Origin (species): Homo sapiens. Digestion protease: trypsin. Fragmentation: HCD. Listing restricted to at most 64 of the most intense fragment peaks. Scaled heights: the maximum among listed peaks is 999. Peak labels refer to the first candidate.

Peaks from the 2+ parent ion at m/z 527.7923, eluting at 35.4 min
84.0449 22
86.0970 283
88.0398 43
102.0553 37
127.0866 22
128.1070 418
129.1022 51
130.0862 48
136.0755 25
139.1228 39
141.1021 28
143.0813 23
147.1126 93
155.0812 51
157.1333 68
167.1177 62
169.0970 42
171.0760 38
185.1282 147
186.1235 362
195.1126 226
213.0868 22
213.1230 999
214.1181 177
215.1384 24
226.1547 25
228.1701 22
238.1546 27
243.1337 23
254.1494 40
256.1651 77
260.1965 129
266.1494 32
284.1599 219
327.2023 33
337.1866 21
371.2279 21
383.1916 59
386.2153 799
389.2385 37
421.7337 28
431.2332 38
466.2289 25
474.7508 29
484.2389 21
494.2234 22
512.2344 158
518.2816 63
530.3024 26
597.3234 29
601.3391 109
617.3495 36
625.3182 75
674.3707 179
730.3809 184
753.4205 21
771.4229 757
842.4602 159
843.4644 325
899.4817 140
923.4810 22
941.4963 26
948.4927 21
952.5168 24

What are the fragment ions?
y(1) +K 147.11, y(2) +I 260.20, y(3) +E 389.24, y(4) +E 518.28, y(5) +V 617.35, y(6) +G 674.37, y(7) +P 771.42, y(7)²⁺ 386.22, y(8) +A 842.46, y(8)²⁺ 421.73, y(9) +G 899.48, b(2) +(+42.01)-IG 213.12, b(3) +A 284.16, y(1)-H2O 129.10, y(1)-NH3 130.09, y(3)-H2O 371.23, b(2)-H2O 195.11, b(3)-H2O 266.15, a(1) 128.11, a(2) 185.13, a(3) 256.17, int(PG-CO) 127.09, int(AP-CO) 141.10, int(PG) 155.08, int(AP) 169.10, int(EI-CO) 215.14, int(EI) 243.13, int(PGV) 254.15, int(PGVE) 383.19, int(PGVEE) 512.23, int(PGVEEI) 625.32, E-H2O immonium 84.04, L/I immonium 86.10, E immonium 102.06

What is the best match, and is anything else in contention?
(+42.01)-IGAPGVEEIK - almost certain

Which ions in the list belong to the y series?
y1, y2, y3, y4, y5, y6, y7, y8 and y9.